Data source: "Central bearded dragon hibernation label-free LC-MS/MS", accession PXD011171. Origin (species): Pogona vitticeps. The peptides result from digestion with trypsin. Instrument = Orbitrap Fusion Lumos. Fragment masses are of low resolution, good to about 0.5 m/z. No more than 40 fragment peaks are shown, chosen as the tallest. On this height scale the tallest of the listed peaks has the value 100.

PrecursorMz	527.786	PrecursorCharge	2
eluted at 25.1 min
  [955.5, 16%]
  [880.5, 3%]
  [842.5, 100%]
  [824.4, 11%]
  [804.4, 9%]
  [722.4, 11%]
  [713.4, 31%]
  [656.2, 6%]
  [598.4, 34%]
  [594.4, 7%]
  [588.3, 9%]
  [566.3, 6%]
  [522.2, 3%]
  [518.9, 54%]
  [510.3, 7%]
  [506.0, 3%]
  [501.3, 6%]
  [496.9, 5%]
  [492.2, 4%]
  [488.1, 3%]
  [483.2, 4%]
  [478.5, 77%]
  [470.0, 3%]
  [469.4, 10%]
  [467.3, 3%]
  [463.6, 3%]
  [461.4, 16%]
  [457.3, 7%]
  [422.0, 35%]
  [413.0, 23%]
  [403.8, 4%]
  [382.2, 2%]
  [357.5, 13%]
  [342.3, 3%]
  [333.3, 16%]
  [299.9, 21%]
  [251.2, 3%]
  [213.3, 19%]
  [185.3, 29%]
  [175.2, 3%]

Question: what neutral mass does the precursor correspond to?
Neutral mass = 2 × (m/z − 1.00728) = 1053.557 Da.

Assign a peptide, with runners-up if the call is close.
VLEDHKGTR (99%)

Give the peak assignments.
ion	m/z
y1	175.2
a2	185.3
b2	213.3
y5++	299.9
y3	333.3
b3	342.3
y6++	357.5
y7-H2O++	413.0
y7++	422.0
b4	457.3
y4	461.4
y8-H2O++	469.4
y8++	478.5
parent-H2O++	518.9
a5	566.3
b5	594.4
y5	598.4
y6	713.4
b6	722.4
y7-H2O	824.4
y7	842.5
b8	880.5
y8	955.5